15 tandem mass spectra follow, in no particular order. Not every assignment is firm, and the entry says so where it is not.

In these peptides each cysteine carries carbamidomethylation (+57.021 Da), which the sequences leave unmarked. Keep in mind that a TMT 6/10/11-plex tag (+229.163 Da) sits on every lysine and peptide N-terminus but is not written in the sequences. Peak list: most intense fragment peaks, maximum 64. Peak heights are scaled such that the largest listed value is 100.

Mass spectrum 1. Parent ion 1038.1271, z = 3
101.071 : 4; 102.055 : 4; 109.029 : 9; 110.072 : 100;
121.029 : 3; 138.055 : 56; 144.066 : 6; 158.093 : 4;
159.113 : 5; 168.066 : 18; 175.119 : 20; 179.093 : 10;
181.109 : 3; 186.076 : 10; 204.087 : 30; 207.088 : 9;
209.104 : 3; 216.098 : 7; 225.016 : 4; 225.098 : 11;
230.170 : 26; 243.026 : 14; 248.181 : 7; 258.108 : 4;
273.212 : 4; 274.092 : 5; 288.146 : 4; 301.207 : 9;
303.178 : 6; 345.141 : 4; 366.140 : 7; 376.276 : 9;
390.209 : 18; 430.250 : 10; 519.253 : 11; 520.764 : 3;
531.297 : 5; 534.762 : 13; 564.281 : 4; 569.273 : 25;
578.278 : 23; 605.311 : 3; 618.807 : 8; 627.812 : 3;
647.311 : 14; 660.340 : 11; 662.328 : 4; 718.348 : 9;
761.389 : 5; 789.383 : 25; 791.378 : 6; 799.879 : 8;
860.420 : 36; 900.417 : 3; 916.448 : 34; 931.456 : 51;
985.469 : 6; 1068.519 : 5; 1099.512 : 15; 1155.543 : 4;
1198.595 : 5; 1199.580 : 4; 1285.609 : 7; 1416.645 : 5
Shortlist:
- AETEEAAHSVSQEMSVNS[Phospho]PTAQESQR (99%)
Mods: phosphorylation on S18
Bonds covered: 18 of 25
Organism: Homo sapiens
Peak labels: 110.072 Imm-H; 931.456 b7; 860.420 b6; 916.448 y8; 230.170 whole tag; 789.383 b5; 569.273 b9-H2O²⁺; 578.278 b9²⁺; 175.119 y1; 390.209 y3; 1099.512 y10-H3PO4; 647.311 y5; 534.762 b8²⁺; 660.340 b4; 519.253 y4; 225.098 HS internal; 430.250 b2; 718.348 y6; 301.207 b1; 207.088 HS-H2O internal; 618.807 b10-H2O²⁺; 799.879 b13²⁺; 216.098 SQ internal; 1285.609 y12-H3PO4; 303.178 y2; 985.469 y9-H3PO4; 531.297 b3; 761.389 a5; 1068.519 b8; 1416.645 y13-H3PO4; 662.328 b11-H2O²⁺; 345.141 SQE internal; 101.071 Imm-Q; 273.212 a1; 1155.543 b9; 102.055 Imm-E; 158.093 y1-NH3; 258.108 QE internal; 209.104 AH internal; 627.812 b10²⁺; 181.109 AH-CO internal

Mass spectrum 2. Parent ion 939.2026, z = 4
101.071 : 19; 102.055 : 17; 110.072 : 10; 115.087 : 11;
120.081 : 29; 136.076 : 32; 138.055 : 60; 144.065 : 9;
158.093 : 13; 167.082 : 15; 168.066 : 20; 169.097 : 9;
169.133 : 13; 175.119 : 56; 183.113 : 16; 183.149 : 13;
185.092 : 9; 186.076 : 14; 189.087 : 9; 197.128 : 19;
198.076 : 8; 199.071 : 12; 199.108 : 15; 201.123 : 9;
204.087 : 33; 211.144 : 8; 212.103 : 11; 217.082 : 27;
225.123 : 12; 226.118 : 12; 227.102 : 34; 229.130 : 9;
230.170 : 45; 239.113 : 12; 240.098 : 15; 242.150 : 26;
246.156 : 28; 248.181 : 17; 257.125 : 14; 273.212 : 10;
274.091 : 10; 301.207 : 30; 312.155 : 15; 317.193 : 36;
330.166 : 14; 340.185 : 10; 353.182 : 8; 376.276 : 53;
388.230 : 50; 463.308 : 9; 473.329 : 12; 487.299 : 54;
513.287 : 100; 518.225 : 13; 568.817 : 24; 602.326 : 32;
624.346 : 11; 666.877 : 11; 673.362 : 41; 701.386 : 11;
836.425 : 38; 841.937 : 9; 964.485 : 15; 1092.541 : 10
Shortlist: no reliable match

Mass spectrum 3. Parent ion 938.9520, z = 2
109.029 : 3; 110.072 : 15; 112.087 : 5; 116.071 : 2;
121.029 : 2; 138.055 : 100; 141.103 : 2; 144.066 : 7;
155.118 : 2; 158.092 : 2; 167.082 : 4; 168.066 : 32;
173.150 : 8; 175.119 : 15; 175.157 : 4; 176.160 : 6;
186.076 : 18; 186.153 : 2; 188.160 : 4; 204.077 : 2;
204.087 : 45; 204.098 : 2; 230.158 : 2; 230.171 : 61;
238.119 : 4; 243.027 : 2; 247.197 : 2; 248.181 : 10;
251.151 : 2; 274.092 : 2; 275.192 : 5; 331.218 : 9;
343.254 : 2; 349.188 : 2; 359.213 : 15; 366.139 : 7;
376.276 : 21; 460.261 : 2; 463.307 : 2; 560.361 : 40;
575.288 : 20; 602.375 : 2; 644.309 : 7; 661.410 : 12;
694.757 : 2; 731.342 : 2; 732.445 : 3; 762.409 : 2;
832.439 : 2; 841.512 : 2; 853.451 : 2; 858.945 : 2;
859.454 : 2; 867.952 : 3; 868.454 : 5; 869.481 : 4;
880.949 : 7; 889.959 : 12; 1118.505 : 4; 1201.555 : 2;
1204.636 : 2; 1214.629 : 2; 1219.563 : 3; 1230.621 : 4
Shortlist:
- ETDS[Phospho]SSASAATPSK (40%)
- ETDSS[Phospho]SASAATPSK (20%)
- ETDSSS[Phospho]ASAATPSK (20%)
- ETDSSSAS[Phospho]AATPSK (15%)
Organism: Homo sapiens
Peak labels for the leading candidate: 230.171 whole tag; 560.361 y3; 376.276 y1; 575.288 b3; 359.213 b1; 889.959 precursor-H3PO4²⁺; 661.410 y4; 331.218 a1; 644.309 b4-H3PO4; 1219.563 b11-H3PO4; 732.445 y5; 460.261 b2; 1204.636 y11-H3PO4; 463.307 y2; 731.342 b5-H3PO4

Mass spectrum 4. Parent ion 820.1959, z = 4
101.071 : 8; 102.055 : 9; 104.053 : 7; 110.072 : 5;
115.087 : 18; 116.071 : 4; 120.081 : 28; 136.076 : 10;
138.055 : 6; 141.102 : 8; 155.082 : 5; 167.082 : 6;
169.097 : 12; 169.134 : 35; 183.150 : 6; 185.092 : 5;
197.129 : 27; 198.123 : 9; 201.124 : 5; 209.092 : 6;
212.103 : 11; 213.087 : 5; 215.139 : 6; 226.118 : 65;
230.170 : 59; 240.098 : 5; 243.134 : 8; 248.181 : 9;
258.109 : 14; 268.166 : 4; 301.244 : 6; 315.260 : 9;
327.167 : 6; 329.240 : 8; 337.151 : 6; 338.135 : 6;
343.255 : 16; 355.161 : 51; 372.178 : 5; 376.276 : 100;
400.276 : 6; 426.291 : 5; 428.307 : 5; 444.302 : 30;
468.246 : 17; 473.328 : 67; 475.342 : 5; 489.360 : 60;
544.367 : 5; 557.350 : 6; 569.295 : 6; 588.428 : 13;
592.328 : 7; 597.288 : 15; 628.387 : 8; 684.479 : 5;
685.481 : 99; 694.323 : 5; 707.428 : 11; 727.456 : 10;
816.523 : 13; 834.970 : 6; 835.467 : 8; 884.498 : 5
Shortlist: none found

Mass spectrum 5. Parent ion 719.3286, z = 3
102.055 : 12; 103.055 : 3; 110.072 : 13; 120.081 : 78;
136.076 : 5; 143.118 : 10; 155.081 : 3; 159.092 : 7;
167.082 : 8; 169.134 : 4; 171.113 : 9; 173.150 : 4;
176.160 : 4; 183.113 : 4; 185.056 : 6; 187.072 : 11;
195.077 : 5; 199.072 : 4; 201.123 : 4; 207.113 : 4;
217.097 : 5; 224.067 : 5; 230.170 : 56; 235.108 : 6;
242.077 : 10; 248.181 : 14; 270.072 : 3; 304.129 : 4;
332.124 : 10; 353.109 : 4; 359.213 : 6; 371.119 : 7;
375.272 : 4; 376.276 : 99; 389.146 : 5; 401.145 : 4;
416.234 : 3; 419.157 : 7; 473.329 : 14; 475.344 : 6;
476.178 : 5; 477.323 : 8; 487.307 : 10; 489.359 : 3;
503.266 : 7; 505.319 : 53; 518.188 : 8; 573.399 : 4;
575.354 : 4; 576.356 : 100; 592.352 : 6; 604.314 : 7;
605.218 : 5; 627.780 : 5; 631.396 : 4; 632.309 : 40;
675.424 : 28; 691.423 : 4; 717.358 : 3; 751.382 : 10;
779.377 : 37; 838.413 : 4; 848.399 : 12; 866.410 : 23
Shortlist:
- EGSEFSFS[Phospho]DGEVAEK (90%)
Mods: phosphorylation on S8
Bonds covered: 10 of 14
Organism: Homo sapiens
Peak labels: 576.356 y3; 376.276 y1; 120.081 Imm-F; 230.170 whole tag; 505.319 y2; 632.309 b4; 779.377 b5; 675.424 y4; 866.410 b6; 102.055 Imm-E; 848.399 b6-H2O; 187.072 GE internal; 143.118 VA-CO internal; 751.382 a5; 487.307 y2-H2O; 171.113 VA internal; 604.314 a4; 503.266 b3; 235.108 FS internal; 359.213 b1; 217.097 FS-H2O internal; 838.413 a6; 207.113 FS-CO internal; 416.234 b2

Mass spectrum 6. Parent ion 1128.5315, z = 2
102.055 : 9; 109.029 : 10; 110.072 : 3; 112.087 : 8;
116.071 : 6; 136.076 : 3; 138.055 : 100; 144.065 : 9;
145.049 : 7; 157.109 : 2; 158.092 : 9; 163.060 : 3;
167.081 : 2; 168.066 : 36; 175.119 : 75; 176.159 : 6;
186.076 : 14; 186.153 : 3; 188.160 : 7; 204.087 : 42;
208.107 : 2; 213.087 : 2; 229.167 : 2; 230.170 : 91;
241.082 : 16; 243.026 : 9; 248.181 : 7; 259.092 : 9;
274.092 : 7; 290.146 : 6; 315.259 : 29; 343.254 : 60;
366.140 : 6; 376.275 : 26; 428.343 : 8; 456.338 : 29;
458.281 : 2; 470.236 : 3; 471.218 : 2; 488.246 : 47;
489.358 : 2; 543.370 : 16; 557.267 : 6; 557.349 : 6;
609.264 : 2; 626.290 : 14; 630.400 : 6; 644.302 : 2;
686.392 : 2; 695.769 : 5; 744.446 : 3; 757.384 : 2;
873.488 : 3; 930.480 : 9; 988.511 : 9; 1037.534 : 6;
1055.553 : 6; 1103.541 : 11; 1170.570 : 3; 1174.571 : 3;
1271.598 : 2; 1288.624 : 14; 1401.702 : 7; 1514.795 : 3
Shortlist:
- LLSSNEDDANILSS[Phospho]PTDR (98%)
Mods: phosphorylation on S14
Bonds covered: 15 of 17
Organism: Homo sapiens
Peak labels: 230.170 whole tag; 175.119 y1; 343.254 b1; 488.246 y4; 456.338 b2; 315.259 a1; 543.370 b3; 1288.624 b10; 1103.541 b8; 988.511 b7; 158.092 y1-NH3; 102.055 Imm-E; 112.087 Imm-R-NH3; 428.343 a2; 1401.702 b11; 1055.553 y10-H3PO4; 557.267 y5-H3PO4; 290.146 y2; 630.400 b4; 1174.571 b9; 744.446 b5; 470.236 y4-H2O; 1170.570 y11-H3PO4; 1514.795 b12; 873.488 b6; 471.218 y4-NH3; 644.302 y6-H3PO4; 1271.598 b10-NH3; 757.384 y7-H3PO4; 157.109 y1-H2O

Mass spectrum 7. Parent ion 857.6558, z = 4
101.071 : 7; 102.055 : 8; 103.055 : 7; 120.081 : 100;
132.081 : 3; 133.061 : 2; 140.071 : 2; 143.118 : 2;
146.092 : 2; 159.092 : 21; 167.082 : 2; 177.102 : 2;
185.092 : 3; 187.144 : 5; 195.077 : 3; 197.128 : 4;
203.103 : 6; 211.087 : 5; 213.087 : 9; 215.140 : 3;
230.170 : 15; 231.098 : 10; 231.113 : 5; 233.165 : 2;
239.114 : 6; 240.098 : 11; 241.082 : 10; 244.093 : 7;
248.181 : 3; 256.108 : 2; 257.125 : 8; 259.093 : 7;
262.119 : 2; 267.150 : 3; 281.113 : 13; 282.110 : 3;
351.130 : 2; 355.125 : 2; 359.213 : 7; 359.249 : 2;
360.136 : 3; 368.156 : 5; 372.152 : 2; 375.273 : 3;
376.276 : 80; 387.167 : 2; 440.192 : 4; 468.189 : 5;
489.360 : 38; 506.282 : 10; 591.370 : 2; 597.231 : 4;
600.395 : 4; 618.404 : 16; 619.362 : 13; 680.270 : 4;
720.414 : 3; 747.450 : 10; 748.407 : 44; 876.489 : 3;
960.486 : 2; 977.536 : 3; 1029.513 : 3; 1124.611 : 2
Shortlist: no peptide assigned

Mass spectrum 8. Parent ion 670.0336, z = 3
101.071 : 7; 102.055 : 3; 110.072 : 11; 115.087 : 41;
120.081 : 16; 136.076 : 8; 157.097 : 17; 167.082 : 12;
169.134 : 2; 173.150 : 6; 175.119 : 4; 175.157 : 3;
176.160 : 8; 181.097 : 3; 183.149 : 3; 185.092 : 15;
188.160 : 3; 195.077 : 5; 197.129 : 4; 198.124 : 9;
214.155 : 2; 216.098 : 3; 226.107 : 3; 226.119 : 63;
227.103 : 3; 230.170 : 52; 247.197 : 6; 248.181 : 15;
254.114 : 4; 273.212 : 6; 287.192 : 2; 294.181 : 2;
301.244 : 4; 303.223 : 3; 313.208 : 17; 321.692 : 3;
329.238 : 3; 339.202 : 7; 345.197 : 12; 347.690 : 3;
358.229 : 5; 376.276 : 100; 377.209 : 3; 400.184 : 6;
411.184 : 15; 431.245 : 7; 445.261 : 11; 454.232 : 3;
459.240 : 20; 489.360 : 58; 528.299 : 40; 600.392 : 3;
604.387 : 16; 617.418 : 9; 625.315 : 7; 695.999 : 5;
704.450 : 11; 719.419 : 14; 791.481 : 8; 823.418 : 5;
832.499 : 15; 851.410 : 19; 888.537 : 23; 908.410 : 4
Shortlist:
- TNT[Phospho]PQGVLPSSQLK (98%)
Mods: phosphorylation on T3
Bonds covered: 8 of 13
Organism: Homo sapiens
Peak labels: 376.276 y1; 489.360 y2; 230.170 whole tag; 528.299 b3-H3PO4; 888.537 y6; 445.261 b2; 704.450 y4; 617.418 y3; 791.481 y5; 101.071 Imm-Q; 400.184 PSSQ internal; 908.410 b6; 600.392 y3-NH3; 303.223 a1

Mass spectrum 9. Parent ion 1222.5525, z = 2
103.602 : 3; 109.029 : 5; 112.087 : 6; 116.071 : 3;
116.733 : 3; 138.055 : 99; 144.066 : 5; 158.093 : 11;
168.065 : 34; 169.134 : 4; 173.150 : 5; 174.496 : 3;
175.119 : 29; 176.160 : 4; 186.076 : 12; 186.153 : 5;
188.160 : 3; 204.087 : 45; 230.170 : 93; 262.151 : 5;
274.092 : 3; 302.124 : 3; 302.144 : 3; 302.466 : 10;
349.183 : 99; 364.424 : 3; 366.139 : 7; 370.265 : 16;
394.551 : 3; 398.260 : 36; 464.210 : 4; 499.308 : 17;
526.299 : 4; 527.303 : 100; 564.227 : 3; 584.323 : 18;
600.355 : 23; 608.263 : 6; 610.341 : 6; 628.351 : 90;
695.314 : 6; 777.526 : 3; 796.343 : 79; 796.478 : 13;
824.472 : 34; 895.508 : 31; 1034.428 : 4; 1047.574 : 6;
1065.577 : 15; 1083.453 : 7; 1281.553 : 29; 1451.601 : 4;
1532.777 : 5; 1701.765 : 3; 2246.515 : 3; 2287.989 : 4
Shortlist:
- PAETPVATS[Phospho]PTATDSTSGDSSR (85%)
- PAETPVAT[Phospho]SPTATDSTSGDSSR (10%)
Mods: phosphorylation on S9
Bonds covered: 13 of 21
Organism: Homo sapiens
Peak labels for the leading candidate: 527.303 b3; 349.183 y3; 230.170 whole tag; 628.351 b4; 796.343 y8; 398.260 b2; 824.472 b6; 895.508 b7; 1281.553 y13; 175.119 y1; 600.355 a4; 499.308 a3; 370.265 a2; 1065.577 b9-H3PO4; 796.478 a6; 158.093 y1-NH3; 1083.453 y11; 112.087 Imm-R-NH3; 610.341 b4-H2O; 608.263 y6; 262.151 y2; 464.210 y4

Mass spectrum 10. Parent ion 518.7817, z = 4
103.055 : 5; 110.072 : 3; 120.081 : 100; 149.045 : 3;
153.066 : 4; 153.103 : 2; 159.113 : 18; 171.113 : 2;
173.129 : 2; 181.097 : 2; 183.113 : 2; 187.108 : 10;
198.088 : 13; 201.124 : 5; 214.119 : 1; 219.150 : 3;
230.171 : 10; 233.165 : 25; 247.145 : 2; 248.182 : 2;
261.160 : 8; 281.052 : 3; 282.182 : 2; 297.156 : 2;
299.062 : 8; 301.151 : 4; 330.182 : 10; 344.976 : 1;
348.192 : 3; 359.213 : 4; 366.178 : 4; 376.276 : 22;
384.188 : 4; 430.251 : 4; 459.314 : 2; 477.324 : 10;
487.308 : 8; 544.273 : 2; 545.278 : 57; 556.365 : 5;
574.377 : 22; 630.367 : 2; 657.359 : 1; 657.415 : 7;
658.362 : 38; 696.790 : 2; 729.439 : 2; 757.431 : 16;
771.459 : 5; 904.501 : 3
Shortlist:
- EADLVFISVNT[Phospho]PTK (95%)
Mods: phosphorylation on T11
Bonds covered: 9 of 13
Organism: Homo sapiens
Peak labels: 120.081 Imm-F; 545.278 b3; 658.362 b4; 233.165 FI-CO internal; 376.276 y1; 574.377 y3; 159.113 SV-CO internal; 757.431 b5; 477.324 y2; 187.108 SV internal; 230.171 whole tag; 330.182 FIS-H2O internal; 261.160 FI internal; 657.415 y4-H3PO4; 556.365 y3-H2O; 201.124 IS internal; 771.459 y5-H3PO4; 301.151 SVN internal; 430.251 b2; 359.213 b1; 348.192 FIS internal; 219.150 VF-CO internal; 904.501 b6; 459.314 y2-H2O; 183.113 IS-H2O internal; 630.367 a4; 247.145 VF internal; 173.129 IS-CO internal; 729.439 a5; 214.119 VN internal

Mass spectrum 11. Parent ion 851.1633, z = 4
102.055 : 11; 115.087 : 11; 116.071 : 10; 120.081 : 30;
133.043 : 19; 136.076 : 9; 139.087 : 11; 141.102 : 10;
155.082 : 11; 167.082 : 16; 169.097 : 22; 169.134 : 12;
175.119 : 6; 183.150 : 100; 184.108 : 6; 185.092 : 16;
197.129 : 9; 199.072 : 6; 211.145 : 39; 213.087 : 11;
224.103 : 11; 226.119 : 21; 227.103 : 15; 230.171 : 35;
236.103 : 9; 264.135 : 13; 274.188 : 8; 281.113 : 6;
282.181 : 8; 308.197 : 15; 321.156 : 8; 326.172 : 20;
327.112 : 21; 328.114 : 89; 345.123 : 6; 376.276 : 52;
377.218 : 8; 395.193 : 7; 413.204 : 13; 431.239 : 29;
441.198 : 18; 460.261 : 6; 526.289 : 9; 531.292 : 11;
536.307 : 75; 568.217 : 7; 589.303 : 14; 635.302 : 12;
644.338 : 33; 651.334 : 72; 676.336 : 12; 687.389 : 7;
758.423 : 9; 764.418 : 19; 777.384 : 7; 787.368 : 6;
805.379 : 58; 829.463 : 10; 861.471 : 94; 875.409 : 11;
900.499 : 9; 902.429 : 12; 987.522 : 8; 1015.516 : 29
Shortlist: no confident match

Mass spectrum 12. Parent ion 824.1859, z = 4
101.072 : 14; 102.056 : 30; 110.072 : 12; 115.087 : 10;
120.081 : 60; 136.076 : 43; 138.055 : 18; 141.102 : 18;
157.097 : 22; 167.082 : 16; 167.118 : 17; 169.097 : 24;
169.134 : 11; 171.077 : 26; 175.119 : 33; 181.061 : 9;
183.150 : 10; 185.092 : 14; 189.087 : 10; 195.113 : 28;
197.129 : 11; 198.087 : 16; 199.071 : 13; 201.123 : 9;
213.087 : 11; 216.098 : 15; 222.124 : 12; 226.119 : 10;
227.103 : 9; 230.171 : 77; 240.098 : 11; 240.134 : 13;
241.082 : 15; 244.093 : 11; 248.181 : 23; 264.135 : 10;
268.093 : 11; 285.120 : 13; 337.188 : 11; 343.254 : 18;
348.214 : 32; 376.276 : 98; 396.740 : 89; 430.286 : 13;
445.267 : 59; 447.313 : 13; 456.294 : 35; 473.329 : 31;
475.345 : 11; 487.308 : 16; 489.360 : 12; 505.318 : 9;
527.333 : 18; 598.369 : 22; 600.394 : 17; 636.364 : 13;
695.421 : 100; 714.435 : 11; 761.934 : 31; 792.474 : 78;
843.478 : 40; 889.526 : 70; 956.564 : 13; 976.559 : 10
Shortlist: none found

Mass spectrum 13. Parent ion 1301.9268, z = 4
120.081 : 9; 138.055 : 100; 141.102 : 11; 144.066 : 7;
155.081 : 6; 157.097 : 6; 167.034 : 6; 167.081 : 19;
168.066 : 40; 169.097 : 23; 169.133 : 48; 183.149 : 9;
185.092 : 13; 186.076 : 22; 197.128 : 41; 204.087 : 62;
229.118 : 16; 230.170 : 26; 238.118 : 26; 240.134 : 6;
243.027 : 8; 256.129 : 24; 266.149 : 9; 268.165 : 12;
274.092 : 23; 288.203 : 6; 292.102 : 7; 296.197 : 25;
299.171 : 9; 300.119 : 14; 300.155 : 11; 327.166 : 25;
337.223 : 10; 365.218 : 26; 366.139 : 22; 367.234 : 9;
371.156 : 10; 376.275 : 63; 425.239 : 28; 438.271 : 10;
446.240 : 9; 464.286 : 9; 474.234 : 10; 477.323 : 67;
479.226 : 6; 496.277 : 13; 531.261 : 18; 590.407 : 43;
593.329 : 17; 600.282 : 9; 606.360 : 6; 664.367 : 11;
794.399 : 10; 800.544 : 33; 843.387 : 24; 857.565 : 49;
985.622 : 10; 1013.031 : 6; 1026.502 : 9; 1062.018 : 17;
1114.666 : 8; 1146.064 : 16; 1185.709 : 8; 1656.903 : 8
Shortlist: unassigned

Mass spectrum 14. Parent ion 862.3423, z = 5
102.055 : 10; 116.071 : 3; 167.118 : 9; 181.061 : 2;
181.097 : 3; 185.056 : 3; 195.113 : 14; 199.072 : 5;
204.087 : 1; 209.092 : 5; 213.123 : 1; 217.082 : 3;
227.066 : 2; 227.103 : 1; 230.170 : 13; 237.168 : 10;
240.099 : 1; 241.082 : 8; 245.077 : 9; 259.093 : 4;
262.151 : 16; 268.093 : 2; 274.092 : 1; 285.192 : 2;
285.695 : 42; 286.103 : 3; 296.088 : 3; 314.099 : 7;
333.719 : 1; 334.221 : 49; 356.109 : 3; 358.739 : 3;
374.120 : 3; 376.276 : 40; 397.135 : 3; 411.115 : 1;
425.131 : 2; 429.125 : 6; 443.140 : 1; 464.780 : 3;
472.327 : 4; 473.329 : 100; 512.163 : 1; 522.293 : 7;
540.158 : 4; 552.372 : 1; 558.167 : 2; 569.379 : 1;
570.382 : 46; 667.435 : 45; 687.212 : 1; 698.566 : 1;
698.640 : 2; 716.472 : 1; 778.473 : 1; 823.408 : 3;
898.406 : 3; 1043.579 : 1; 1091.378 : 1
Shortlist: unknown

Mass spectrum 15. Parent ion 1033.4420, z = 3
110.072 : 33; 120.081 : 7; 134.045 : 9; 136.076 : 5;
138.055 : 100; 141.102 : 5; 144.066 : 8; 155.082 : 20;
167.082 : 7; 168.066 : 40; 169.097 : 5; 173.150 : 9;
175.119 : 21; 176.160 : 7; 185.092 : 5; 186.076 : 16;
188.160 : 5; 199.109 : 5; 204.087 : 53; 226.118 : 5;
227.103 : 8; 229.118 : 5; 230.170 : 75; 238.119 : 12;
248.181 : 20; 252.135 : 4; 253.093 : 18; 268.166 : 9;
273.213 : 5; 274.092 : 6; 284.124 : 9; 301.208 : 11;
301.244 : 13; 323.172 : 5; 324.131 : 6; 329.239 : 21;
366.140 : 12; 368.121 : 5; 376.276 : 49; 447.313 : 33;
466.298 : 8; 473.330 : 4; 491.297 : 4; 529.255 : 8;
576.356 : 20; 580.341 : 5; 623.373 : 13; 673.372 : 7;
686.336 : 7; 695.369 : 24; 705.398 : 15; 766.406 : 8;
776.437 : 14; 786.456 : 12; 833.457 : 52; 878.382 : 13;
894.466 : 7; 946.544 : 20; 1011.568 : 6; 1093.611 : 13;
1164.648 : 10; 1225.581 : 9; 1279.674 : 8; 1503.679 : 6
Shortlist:
- VHNDAQS[Phospho]FDY[Phospho]DHDAFLGAEEAK as its M+1 isotope (85%)
- VHNDAQ[Deamidated]S[Phospho]FDY[Phospho]DHDAFLGAEEAK (5%)
Mods: phosphorylation on S7 and phosphorylation on Y10
Bonds covered: 16 of 21
Organism: Homo sapiens
Peak labels for the leading candidate: 230.170 whole tag; 833.457 y6; 376.276 y1; 110.072 Imm-H; 447.313 y2; 695.369 b4; 329.239 b1; 576.356 y3; 946.544 y7; 705.398 y4; 776.437 y5; 1093.611 y8; 301.244 a1; 1164.648 y9; 1225.581 b9-H3PO4; 466.298 b2; 766.406 b5; 1279.674 y10; 120.081 Imm-F; 894.466 b6; 324.131 HDA internal; 580.341 b3; 136.076 Imm-Y; 368.121 DHD internal

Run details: Sample organism: Homo sapiens. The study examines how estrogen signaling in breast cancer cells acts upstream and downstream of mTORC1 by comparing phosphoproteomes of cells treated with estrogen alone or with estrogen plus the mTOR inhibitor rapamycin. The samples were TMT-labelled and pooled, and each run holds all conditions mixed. Acquisition was done on Q Exactive.